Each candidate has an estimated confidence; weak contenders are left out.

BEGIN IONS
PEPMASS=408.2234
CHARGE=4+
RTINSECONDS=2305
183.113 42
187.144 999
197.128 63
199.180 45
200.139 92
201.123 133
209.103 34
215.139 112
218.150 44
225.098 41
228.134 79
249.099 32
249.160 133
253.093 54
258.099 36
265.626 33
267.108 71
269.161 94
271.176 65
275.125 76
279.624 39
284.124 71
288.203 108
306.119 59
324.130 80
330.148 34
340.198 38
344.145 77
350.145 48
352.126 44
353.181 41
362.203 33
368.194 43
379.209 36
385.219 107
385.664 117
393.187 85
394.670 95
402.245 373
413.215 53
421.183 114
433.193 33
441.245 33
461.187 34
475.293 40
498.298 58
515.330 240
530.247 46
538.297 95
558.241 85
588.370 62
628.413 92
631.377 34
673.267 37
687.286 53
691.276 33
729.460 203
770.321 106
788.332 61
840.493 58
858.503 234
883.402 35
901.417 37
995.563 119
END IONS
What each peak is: y2 +LR 288.20, y3 +N 402.25, y4 +L 515.33, y5 +L 628.41, y6 +T 729.46, y7 +E 858.50, y8 +H 995.56, b2 +TI 215.14, b8 901.42, y2-NH3 271.18, y3-NH3 385.22, y4-NH3 498.30, y7-H2O 840.49, b2-H2O 197.13, b8-H2O 883.40, a2 187.14, int LN-CO 200.14, int DH-CO 225.10, int LN 228.13, int HE-H2O 249.10, int DH 253.09, int HE 267.11, int HH 275.13, int PAD 284.12, int ADH 324.13, int PADH 421.18, int ADHH 461.19, int PADHH 558.24, int PADHHE 687.29
Leading candidate: TIPADHHETLLNLR, probability 99%
Mods: none; Matched intensity: 65%; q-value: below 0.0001; Protein match: Uncharacterized protein (LMXM_09_1510, E9AN04); Measured neutral mass: 1628.864 Da; Residues the ladder does not order: T1-I2, P3-H6, L13-R14

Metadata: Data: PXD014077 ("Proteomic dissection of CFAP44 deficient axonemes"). Species sampled: Leishmania mexicana MHOM/GT/2001/U1103. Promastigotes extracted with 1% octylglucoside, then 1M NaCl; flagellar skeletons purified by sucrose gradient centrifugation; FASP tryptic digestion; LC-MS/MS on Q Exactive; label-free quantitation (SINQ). Sample conditions: strain: MHOM/GT/2001/U1103 Cas9 T7; material: flagellar skeletons (axonemes) of promastigotes; genotype: parental (Cas9 T7); extract: detergent- and salt-insoluble flagellar skeleton fraction. Cleavage enzyme: trypsin. Acquisition details: instrument Q Exactive, fragmentation HCD.